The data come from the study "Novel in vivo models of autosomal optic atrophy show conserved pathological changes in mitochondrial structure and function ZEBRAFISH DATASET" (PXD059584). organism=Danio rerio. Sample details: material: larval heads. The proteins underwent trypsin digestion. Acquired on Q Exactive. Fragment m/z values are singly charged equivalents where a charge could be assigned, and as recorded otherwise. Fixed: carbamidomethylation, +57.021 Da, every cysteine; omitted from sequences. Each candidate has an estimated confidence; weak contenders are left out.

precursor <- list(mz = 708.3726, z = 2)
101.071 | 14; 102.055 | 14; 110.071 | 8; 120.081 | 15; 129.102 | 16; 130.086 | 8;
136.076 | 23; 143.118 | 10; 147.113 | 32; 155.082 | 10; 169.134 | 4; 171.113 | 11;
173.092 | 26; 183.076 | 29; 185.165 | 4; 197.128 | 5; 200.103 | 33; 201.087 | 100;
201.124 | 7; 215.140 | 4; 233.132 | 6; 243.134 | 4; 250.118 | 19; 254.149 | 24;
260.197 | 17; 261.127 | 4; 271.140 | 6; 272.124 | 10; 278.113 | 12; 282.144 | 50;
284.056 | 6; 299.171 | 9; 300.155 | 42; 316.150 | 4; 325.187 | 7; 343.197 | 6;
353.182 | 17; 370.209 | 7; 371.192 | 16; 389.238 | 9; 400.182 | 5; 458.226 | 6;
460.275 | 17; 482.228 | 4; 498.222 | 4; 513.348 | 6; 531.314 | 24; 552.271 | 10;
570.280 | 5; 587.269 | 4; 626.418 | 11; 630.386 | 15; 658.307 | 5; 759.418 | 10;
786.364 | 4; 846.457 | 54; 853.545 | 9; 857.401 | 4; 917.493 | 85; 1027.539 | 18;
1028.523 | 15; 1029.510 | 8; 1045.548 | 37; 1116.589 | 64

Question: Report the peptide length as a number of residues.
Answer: Its length is 14 residues.

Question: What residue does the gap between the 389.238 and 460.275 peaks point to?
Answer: gap=71.037; residue=alanine (A); residue mass=71.037

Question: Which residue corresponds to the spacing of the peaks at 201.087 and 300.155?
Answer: Measured gap 99.068 versus residue mass 99.068: a match to valine (V).

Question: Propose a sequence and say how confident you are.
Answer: EAVAQASEVAAEIK
How sure: secure, 99%
Could also be: none

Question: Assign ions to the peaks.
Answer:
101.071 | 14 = imm(Q); 102.055 | 14 = a1; 110.071 | 8 = n/a; 120.081 | 15 = n/a; 129.102 | 16 = y1-18; 130.086 | 8 = y1-17;
136.076 | 23 = n/a; 143.118 | 10 = internal AV-28; 147.113 | 32 = y1; 155.082 | 10 = n/a; 169.134 | 4 = n/a; 171.113 | 11 = internal AV;
173.092 | 26 = a2; 183.076 | 29 = b2-18; 185.165 | 4 = n/a; 197.128 | 5 = n/a; 200.103 | 33 = internal AQ; 201.087 | 100 = b2;
201.124 | 7 = n/a; 215.140 | 4 = internal EI-28; 233.132 | 6 = n/a; 243.134 | 4 = internal EI; 250.118 | 19 = n/a; 254.149 | 24 = n/a;
260.197 | 17 = y2; 261.127 | 4 = n/a; 271.140 | 6 = internal AQA; 272.124 | 10 = internal AAE; 278.113 | 12 = n/a; 282.144 | 50 = b3-18;
284.056 | 6 = n/a; 299.171 | 9 = internal VAQ; 300.155 | 42 = b3; 316.150 | 4 = internal SEV; 325.187 | 7 = n/a; 343.197 | 6 = a4;
353.182 | 17 = b4-18; 370.209 | 7 = internal AVAQ; 371.192 | 16 = b4; 389.238 | 9 = y3; 400.182 | 5 = n/a; 458.226 | 6 = n/a;
460.275 | 17 = y4; 482.228 | 4 = b5-17; 498.222 | 4 = n/a; 513.348 | 6 = n/a; 531.314 | 24 = y5; 552.271 | 10 = b6-18;
570.280 | 5 = n/a; 587.269 | 4 = n/a; 626.418 | 11 = n/a; 630.386 | 15 = y6; 658.307 | 5 = n/a; 759.418 | 10 = y7;
786.364 | 4 = b8; 846.457 | 54 = y8; 853.545 | 9 = n/a; 857.401 | 4 = n/a; 917.493 | 85 = y9; 1027.539 | 18 = y10-18;
1028.523 | 15 = y10-17; 1029.510 | 8 = n/a; 1045.548 | 37 = y10; 1116.589 | 64 = y11